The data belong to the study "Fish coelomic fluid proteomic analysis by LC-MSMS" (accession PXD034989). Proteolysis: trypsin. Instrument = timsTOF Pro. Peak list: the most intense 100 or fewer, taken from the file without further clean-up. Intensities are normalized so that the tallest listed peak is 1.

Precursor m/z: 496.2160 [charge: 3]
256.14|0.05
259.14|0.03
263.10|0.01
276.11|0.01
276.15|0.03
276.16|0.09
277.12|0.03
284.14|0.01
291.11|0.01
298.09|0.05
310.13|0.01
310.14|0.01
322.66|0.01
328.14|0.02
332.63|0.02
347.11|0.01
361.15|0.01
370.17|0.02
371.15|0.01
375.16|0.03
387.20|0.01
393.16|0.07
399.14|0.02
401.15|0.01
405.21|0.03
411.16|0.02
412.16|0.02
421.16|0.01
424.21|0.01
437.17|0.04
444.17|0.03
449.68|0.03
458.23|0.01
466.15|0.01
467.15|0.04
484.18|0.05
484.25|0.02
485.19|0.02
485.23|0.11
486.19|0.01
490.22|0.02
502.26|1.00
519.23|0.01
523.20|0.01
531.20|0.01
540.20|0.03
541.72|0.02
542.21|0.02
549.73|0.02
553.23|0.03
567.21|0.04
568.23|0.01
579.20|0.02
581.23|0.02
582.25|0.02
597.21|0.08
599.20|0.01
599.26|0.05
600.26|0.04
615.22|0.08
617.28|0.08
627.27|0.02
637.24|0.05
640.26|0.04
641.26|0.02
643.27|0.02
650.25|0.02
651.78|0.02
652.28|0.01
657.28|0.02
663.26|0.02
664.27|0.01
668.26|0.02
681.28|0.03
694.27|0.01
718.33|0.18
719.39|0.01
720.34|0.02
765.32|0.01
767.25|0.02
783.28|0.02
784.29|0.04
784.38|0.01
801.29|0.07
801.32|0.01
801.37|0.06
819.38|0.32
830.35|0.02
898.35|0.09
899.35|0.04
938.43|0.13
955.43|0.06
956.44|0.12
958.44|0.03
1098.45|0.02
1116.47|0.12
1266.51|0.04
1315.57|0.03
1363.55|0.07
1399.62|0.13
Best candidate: SPWC[Carbamidomethyl]HTTDPETR
Chance of being right: 0.99
Mods: carbamidomethylation on C4
Elemental formula: C62H91N19O22S
Calculated mass: 1485.6307 Da
Residues whose order the peaks leave open: S1-P2, T11-R12
Ions assigned: 502.26 y_4, 819.38 y_7, 718.33 y_6, 938.43 y_8-H2O, 956.44 y_8, 1116.47 y_9, 485.23 y_4-NH3, 276.16 y_2, 617.28 y_5, 801.37 y_7-H2O, 298.09 int C[Carbamidomethyl]H, 256.14 int PW-CO, 484.18 int WC[Carbamidomethyl]H, 640.26 a_5, 405.21 y_3, 259.14 y_2-NH3, 444.17 int PWC[Carbamidomethyl], 541.72 b_9^2, 641.26 a_5 13C, 399.14 int C[Carbamidomethyl]HT, 549.73 y_9-H2O^2, 651.78 y_10^2, 668.26 b_5, 1098.45 y_9-H2O, 650.25 b_5-H2O, 484.25 y_4-H2O, 581.23 int PWC[Carbamidomethyl]H, 652.28 y_10^2 13C, 347.11 int WC[Carbamidomethyl], 387.20 y_3-H2O, 284.14 int PW, 531.20 b_4